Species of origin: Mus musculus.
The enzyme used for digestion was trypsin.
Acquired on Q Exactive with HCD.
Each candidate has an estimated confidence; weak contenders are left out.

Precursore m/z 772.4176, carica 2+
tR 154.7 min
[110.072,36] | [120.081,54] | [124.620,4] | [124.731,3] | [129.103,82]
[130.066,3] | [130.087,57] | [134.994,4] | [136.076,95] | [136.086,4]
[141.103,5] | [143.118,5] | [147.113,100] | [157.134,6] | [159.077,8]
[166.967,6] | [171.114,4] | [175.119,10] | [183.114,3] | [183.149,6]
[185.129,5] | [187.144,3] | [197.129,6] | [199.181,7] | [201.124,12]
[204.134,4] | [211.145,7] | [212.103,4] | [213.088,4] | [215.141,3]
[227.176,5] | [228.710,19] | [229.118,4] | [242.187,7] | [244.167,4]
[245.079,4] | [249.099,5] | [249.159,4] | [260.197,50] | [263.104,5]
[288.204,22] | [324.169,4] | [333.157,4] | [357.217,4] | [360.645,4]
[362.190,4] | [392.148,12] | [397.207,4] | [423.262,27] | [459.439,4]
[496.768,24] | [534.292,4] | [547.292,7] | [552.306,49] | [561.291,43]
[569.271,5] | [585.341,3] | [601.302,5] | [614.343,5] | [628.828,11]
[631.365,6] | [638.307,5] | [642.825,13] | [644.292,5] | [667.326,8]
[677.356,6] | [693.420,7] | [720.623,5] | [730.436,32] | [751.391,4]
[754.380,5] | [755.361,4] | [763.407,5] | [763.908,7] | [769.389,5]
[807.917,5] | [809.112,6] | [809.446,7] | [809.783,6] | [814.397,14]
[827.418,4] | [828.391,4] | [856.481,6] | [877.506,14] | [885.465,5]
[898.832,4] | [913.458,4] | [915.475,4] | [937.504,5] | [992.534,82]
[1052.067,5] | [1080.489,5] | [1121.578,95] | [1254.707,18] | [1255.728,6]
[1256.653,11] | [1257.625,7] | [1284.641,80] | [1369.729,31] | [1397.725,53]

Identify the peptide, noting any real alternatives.
(-17.03)-QHLRLVFDEYLK
Probability correct: 99%

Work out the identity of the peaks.
147.113: y1
260.197: y2
423.262: y3
552.306: y4
667.326: y5
814.397: y6
913.458: y7
249.099: b2
631.365: b5
730.436: b6
877.506: b7
992.534: b8
496.768: b8 2+
1121.578: b9
561.291: b9 2+
1284.641: b10
642.825: b10 2+
1397.725: b11
129.103: y1-H2O
130.087: y1-NH3
242.187: y2-H2O
534.292: y4-H2O
614.343: b5-NH3
1256.653: a10
1369.729: a11
763.407: precursor-H2O 2+
763.908: precursor-NH3 2+
245.079: internal DE
263.104: internal FD
392.148: internal FDE
110.072: imm(H)
120.081: imm(F)
136.076: imm(Y)

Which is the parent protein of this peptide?
Annexin A6 (Anxa6, P14824), residues 209 to 220; the same sequence is also encoded elsewhere (other genes: 1).

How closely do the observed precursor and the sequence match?
The error is +0.8 ppm relative to the theoretical m/z of 772.4170.

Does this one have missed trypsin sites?
Yes; the enzyme missed 1, after R4.